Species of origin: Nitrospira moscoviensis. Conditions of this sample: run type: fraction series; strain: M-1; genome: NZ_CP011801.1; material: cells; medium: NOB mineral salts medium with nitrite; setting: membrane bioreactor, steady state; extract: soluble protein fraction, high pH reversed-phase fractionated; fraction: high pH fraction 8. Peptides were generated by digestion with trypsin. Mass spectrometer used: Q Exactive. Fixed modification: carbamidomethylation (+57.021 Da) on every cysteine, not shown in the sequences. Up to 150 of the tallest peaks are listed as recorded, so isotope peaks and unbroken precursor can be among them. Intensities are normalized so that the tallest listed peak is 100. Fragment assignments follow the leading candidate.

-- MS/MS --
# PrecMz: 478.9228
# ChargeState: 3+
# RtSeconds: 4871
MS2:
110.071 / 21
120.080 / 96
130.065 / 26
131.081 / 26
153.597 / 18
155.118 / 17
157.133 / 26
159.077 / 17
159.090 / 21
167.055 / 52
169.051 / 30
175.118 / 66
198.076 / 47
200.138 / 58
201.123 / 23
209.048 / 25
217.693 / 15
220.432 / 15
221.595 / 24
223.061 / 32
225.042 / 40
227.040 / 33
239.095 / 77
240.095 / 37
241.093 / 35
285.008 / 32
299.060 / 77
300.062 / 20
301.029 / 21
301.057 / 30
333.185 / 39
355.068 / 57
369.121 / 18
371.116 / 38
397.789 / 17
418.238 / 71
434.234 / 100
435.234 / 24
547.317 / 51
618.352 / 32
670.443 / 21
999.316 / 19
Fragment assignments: y(1) (175.12); y(3) (333.19); y(4) (434.23); y(5) (547.32); y(6) (618.35); a(2) (200.14); immonium F (120.08); y(4) iso1 (435.23)
Possible sequences:
* NLFEAELALTGTR (confidence 0.90)
Modifications: none
Monoisotopic mass: 1433.7514 Da
Intensity explained: 30%
Backbone bonds with an ion: 5 of 12
Source protein: RND efflux system, outer membrane factor lipoprotein (ttgC, A0A0K2G6B8)
Location: 435-447
Species: Nitrospira moscoviensis
Order taken from the database: N1-L7, G11-T12